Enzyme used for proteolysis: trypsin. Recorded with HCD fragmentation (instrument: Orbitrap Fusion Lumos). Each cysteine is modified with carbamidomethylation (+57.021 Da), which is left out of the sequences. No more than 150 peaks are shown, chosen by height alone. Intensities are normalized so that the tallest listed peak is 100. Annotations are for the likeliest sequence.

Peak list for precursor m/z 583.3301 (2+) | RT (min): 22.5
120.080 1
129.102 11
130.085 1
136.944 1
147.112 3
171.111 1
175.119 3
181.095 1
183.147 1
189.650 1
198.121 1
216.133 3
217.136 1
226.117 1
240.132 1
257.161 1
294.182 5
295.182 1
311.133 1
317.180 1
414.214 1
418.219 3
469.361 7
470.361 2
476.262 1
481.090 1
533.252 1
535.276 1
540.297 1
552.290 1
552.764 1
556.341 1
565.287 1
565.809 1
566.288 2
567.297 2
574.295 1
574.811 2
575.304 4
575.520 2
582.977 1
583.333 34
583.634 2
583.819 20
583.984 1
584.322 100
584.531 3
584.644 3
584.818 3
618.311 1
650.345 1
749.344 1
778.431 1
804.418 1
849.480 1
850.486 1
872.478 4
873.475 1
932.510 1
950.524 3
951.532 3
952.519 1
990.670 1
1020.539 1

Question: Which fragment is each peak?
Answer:
147.112	y1
294.182	y2
650.345	y5
849.480	y7
950.524	y8
216.133	b2
317.180	b3
872.478	b8
129.102	y1-H2O
130.085	y1-NH3
932.510	y8-H2O
198.121	b2-H2O
574.811	p-NH3++
583.333	p++
120.080	F immonium
217.136	b2 isotope
295.182	y2 isotope
850.486	y7 isotope
873.475	b8 isotope
951.532	y8 isotope

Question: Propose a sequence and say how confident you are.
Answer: SKTAKLQDFK
Match confidence: very high
Alternative assignments: n/a

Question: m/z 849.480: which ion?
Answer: The signal at m/z 849.480 is annotated y7: the last 7 residues (AKLQDFK), charge 1+.

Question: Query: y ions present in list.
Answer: y1, y2, y5, y7 and y8.